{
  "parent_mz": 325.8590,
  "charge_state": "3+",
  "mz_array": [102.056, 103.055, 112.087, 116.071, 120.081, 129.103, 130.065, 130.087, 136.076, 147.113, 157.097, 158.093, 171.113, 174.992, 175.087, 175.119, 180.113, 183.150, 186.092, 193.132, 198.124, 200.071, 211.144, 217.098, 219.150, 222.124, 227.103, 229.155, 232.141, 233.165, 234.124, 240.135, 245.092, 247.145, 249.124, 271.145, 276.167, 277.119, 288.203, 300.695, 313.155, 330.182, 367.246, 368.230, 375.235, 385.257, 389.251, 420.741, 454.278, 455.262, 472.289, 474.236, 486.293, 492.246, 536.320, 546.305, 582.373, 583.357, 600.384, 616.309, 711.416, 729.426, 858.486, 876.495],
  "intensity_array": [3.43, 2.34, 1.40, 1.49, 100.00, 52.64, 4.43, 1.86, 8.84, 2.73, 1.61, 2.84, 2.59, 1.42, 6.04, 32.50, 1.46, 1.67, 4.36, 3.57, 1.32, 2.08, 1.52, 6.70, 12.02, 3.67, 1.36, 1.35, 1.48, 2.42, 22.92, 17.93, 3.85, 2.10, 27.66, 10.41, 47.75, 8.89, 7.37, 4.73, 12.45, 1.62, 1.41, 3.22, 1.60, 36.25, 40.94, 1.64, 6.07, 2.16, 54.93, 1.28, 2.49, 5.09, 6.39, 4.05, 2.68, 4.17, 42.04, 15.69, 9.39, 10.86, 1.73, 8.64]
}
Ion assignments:
  175.12 y1 +R
  288.20 y2 +L
  385.26 y3 +P
  193.13 y3++
  472.29 y4 +S
  600.38 y5 +K
  300.70 y5++
  729.43 y6 +E
  876.50 y7 +F
  247.15 b2 +VF
  158.09 y1-NH3
  367.25 y3-H2O
  368.23 y3-NH3
  454.28 y4-H2O
  455.26 y4-NH3
  582.37 y5-H2O
  583.36 y5-NH3
  711.42 y6-H2O
  858.49 y7-H2O
  219.15 a2
  183.15 int PL-CO
  211.14 int PL
  249.12 int FE-CO
  277.12 int FE
  492.25 int FEKS
  102.06 imm. E
  112.09 imm. R-NH3
  120.08 imm. F
Possible peptides: {"VFEKSPLR": "99%"}
Modifications: none
Formula: C45H74N12O12
Backbone bonds with an ion: 7 of 7
Protein: Large ribosomal subunit protein eL20 (Rpl18a, P62717)
Location: 67-74
Measured neutral mass: 974.555 Da
Termini: one end was not made by the enzyme
Order taken from the database: none

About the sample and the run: Biological source: Mus musculus. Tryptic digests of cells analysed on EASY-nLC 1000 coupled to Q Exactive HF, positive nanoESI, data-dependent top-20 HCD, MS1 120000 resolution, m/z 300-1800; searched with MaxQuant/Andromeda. Cleavage enzyme: trypsin. Spectra were acquired on Q Exactive HF. Note that fragments of known charge are reported as if singly charged.